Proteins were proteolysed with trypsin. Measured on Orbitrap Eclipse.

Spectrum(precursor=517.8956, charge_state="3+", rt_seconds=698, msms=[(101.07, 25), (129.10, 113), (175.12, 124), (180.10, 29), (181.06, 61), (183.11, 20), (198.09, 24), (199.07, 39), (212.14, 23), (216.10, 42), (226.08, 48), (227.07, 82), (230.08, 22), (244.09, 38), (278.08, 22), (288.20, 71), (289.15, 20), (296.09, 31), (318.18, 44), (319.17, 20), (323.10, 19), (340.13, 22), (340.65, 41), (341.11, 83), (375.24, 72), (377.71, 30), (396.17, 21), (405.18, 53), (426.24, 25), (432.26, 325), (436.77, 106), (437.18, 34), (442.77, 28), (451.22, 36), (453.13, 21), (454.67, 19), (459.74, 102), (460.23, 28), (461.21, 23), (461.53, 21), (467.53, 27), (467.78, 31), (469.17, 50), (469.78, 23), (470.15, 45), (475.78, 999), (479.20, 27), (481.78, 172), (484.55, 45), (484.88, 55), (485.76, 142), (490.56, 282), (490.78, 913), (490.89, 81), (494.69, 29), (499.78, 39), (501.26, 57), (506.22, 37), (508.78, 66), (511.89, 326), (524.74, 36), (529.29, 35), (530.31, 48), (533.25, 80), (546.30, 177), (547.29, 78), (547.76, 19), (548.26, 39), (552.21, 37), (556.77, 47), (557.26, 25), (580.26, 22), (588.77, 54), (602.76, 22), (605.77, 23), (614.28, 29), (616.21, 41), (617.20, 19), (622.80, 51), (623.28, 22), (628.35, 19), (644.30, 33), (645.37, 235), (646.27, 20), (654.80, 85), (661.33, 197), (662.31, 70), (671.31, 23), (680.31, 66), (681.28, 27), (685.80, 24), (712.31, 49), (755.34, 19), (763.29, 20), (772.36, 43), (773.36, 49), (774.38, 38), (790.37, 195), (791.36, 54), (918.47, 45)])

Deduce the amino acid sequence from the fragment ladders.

At charge 3+, a precursor m/z of 517.8956 gives a neutral mass of 1550.665 Da.

y series, read from the C-terminus, starting from water plus a proton (19.018):
y1 175.12: +156.10 = R
y2 288.20: +113.08 = L/I
y3 375.24: +87.04 = S
y4 432.26: +57.02 = G
y5 546.30: +114.04 = N
y6 661.33: +115.03 = D
y7 790.37: +129.04 = E
y8 918.47: +128.10 = K
Mass difference, last y ion to MH+: 633.20 = a gap, not read here

Result: [633.20]KEDNGSLR, incomplete where a mass is shown. Each L may be isoleucine.

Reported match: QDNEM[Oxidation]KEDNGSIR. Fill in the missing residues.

633.20: QDNEM[Oxidation], 633.206 by calculation
Its calculated mass is 1550.663 Da, and the precursor gives 1550.665.

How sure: 0.99
Interpreted peaks:
- 101.07: a1
- 175.12: y1
- 216.10: a2
- 226.08: b2-H2O
- 227.07: b2-NH3
- 244.09: b2
- 288.20: y2
- 340.13: b3-H2O
- 341.11: b3-NH3
- 375.24: y3
- 432.26: y4
- 437.18: b7-H2O²⁺
- 451.22: y8-NH3²⁺
- 459.74: y8²⁺
- 469.17: b4-H2O
- 470.15: b4-NH3
- 494.69: b8-H2O²⁺
- 511.89: precursor-H2O³⁺
- 524.74: y9-NH3²⁺
- 533.25: y9²⁺
- 546.30: y5
- 552.21: b9-NH3²⁺
- 588.77: y10-H2O²⁺
- 616.21: b5-H2O
- 622.80: y11-CH4SO²⁺
- 644.30: y6-NH3
- 654.80: y11²⁺
- 661.33: y6
- 680.31: y12-CH4SO²⁺
- 712.31: y12²⁺
- 772.36: y7-H2O
- 790.37: y7
- 918.47: y8